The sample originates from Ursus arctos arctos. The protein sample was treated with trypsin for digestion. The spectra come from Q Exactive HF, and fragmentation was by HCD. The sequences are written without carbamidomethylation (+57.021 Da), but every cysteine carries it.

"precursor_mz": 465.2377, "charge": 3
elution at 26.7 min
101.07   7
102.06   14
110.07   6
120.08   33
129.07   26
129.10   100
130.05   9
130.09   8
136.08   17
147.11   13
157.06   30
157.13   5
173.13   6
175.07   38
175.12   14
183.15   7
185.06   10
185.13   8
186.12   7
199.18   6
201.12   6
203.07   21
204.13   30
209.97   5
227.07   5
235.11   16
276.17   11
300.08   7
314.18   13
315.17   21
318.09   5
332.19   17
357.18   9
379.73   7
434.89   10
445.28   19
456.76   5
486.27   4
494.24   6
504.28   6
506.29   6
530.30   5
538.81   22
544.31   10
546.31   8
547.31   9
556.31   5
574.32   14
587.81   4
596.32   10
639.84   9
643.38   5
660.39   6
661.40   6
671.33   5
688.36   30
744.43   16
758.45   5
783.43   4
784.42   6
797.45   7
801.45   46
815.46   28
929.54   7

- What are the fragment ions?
  147.11: y1 +K; 204.13: y2 +G; 332.19: y3 +Q; 445.28: y4 +L; 574.32: y5 +E; 688.36: y6 +N; 801.45: y7 +L; 929.54: y8 +K; 538.81: y9++ +F; 596.32: y10++ +D; 639.84: y11++ +S; 203.07: b2 +N[Deamidated]S; 318.09: b3 +D; 129.10: y1-H2O; 130.09: y1-NH3; 186.12: y2-H2O; 314.18: y3-H2O; 315.17: y3-NH3; 556.31: y5-H2O; 671.33: y6-NH3; 783.43: y7-H2O; 784.42: y7-NH3; 456.76: y8-NH3++; 530.30: y9-NH3++; 587.81: y10-NH3++; 185.06: b2-H2O; 300.08: b3-H2O; 175.07: a2; 276.17: internal FK; 357.18: internal LNE; 504.28: internal DFKL; 101.07: Imm-Q; 102.06: Imm-E; 120.08: Imm-F

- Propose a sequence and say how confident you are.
  N[Deamidated]SDFKLNELQGK
Confidence: high, 99%

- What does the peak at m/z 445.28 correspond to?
  The peak at m/z 445.28 is the ion y4, which here means the last 4 residues (LQGK), charge 1+.